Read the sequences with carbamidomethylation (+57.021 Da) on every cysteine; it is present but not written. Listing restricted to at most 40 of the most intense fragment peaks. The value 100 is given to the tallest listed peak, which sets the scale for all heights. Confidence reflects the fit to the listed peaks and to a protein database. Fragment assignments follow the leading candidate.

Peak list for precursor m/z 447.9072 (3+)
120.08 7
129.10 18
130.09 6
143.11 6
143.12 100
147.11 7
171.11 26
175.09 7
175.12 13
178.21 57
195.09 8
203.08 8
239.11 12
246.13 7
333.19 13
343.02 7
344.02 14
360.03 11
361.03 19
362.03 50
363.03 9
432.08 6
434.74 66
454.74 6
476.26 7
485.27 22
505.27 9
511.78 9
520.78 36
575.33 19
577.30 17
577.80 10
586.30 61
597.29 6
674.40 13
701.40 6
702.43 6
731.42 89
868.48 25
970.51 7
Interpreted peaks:
y1 +R	175.12
y3 +GT	333.19
y4 +K(gg)	575.33
y5 +V	674.40
y6 +G	731.42
y7 +H	868.48
y7^2+	434.74
y8^2+ +T	485.27
y9^2+ +A	520.78
y10^2+ +M	586.30
b2 +AV	171.11
b9^2+	505.27
y8-18^2+	476.26
y9-18^2+	511.78
y10-18^2+	577.30
y10-17^2+	577.80
a2	143.12
MA-28 internal	175.09
HG internal	195.09
MA internal	203.08
TH internal	239.11
First choice: AVMATHGVK(gg)GTR
Estimated confidence: confident, 99%
Not ruled out: none
Mods: a diglycine remnant of ubiquitin on K9; Theoretical neutral mass: 1340.6983 Da; Precursor mass error: +1.1 ppm; Share of listed intensity explained: 69%; Cleavages seen: 9 of 11; Protein: DNA-directed RNA polymerase III subunit RPC1 (POLR3A, O14802); Observed mass: 1340.700 Da

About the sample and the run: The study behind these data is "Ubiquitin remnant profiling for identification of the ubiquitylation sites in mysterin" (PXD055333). The analysed material came from Homo sapiens. The sample: strain: HEK293T; material: cells; genotype: mysterin RING finger mutant (H4014N) overexpression; extract: K-ε-GG ubiquitin remnant peptide enrichment. Protein cleavage by trypsin. Mass spectrometer Orbitrap Fusion Lumos, fragmentation HCD.